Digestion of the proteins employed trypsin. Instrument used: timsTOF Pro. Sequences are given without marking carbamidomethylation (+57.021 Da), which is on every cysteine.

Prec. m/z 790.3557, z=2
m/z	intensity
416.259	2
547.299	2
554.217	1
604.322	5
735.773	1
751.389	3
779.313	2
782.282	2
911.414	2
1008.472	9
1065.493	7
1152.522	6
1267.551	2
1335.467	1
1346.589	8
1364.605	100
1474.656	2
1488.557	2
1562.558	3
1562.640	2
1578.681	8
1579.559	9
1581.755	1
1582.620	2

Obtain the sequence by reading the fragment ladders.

The 2+ precursor at m/z 790.3557 corresponds to a neutral mass of 1578.697 Da.

With water plus a proton (19.018) as the starting point, the y ladder from the C-terminus reads:
y(n) 416.259: +397.241 = an unresolved gap
y(n) 547.299: +131.040 = M
y(n) 604.322: +57.023 = G
y(n) 751.389: +147.067 = F
y(n) 911.414: +160.025 = C(+57.02)
y(n) 1008.472: +97.058 = P
y(n) 1065.493: +57.021 = G
y(n) 1152.522: +87.029 = S
y(n) 1267.551: +115.029 = D
y(n) 1364.605: +97.054 = P
Beyond the last y ion, up to the whole peptide (MH+): 215.10 = possibly N + T, or Q + S (order not shown)

The steps fix [215.10 Da]PDSGPCFGM[397.241 Da], where a mass stands for residues that they leave open.

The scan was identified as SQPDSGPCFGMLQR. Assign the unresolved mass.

215.10: SQ, 215.091 by calculation
397.241: LQR, 397.244 by calculation
The whole peptide comes to 1578.692 Da, against 1578.697 measured.

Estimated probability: 0.99
Fragment ions: 416.259 [y3] | 547.299 [y4] | 604.322 [y5] | 751.389 [y6] | 911.414 [y7] | 1008.472 [y8] | 1065.493 [y9] | 1152.522 [y10] | 1267.551 [y11] | 1364.605 [y12] | 1346.589 [y12-H2O] | 1474.656 [y13-H2O] | 554.217 [b6-H2O]